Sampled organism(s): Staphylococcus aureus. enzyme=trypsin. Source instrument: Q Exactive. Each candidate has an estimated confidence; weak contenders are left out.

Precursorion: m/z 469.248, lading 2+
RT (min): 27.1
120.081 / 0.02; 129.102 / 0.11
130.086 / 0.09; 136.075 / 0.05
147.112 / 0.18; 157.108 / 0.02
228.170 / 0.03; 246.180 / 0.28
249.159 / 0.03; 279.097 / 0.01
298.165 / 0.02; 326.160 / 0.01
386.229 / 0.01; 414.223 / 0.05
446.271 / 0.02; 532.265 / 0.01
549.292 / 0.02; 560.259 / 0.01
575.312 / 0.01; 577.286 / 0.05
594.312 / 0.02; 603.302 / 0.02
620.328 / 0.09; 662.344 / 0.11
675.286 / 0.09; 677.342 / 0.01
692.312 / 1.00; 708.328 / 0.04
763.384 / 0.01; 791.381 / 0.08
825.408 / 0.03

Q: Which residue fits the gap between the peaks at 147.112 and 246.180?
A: Observed difference: 99.068. Matching residue: valine (V). Residue mass: 99.068.

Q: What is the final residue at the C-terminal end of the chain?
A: K, that is, lysine.

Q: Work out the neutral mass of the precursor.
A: 936.481 Da, where the mass equals 2 times (m/z − 1.00728).

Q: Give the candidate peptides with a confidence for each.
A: RWAYDVK, probability 99%

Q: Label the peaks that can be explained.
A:
ion	m/z
y1-18	129.102
y1-17	130.086
Imm-Y	136.075
y1	147.112
y2-18	228.170
y2	246.180
internal YD	279.097
b2-17	326.160
a3	386.229
b3	414.223
a4	549.292
b4-17	560.259
b4	577.286
b5-17	675.286
b5	692.312
a6	763.384
b6	791.381

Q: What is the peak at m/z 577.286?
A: m/z: 577.286 | Ion: b4 | Description: the first 4 residues (RWAY), charge 1+

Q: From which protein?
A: Ornithine aminotransferase 2 (rocD2, P60297), residues 119 to 125.

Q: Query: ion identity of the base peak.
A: m/z 692.312 represents b5, namely the first 5 residues (RWAYD), charge 1+.

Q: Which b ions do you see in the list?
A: b3, b4, b5 and b6.